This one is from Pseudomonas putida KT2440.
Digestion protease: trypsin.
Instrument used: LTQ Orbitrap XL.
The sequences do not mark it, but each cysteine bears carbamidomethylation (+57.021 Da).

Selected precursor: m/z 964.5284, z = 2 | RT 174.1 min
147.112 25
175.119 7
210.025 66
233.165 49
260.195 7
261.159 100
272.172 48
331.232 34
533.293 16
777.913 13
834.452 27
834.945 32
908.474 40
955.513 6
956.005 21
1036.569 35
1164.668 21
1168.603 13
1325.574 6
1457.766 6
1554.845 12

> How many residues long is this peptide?
16 residues.

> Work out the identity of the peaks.
147.112 (y1 +K), 260.195 (y2 +I), 331.232 (y3 +A), 533.293 (y5 +SD), 908.474 (y8 +FEV), 1036.569 (y9 +K), 1164.668 (y10 +K), 1554.845 (y13 +ENF), 777.913 (y13^2), 834.452 (y14^2 +I), 261.159 (b2 +LF), 834.945 (b14^2), 233.165 (a2), 955.513 (p-H2O^2), 956.005 (p-NH3^2)

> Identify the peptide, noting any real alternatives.
1) LFIENFKKFEVSDAIK, probability 99%